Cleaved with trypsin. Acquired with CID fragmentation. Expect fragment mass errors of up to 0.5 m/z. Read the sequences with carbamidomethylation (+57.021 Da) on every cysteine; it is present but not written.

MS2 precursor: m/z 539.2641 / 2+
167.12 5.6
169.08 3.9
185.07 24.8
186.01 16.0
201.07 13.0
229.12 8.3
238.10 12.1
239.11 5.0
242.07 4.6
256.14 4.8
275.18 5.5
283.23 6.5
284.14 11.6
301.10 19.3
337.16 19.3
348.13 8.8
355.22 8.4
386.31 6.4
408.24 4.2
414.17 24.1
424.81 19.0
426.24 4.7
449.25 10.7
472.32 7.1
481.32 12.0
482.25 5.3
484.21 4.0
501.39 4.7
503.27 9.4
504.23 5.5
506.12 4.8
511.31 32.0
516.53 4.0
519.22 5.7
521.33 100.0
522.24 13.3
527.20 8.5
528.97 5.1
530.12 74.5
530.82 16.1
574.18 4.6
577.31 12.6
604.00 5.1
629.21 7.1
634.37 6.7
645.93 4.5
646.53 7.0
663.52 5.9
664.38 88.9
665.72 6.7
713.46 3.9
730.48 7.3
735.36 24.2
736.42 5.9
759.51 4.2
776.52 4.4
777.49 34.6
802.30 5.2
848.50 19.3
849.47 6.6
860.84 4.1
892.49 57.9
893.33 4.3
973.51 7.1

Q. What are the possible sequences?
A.
1. NADISQTYR[Label:13C(6)15N(4)], probability 0.99

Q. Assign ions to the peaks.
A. y1 185.07, y2 348.13, y3 449.25, y4 577.31, y5 664.38, y6 777.49, y7 892.49, b3 301.10, b4 414.17, b5 501.39, b6 629.21, b7 730.48, y1-H2O 167.12, y6-H2O 759.51, b2-NH3 169.08, b3-H2O 283.23, b3-NH3 284.14, b5-NH3 484.21, b7-NH3 713.46, precursor-H2O^2 530.12

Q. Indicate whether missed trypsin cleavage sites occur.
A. It has none.

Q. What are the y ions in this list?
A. y1, y2, y3, y4, y5, y6 and y7.

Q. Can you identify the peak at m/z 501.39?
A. Assignment for m/z 501.39: b5, i.e. the first 5 residues (NADIS), charge 1+.

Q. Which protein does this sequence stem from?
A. Hydrolase (NWMN_0584, A0A0H3K7C3), residues 189 to 197.